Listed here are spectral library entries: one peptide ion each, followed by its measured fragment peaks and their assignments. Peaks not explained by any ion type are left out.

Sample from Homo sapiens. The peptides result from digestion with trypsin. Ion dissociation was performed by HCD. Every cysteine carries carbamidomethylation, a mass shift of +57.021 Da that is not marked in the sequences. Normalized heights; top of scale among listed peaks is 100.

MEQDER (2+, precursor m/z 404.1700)
175.1213 / 27 "y1", 233.0980 / 36 "a2", 261.0934 / 8 "b2", 304.1656 / 100 "y2", 373.1374 / 4 "EQD internal", 419.1953 / 5 "y3", 529.2453 / 7 "y4-H2O", 530.2285 / 15 "y4-NH3", 547.2538 / 41 "y4", 676.2987 / 45 "y5"
Conf.: confident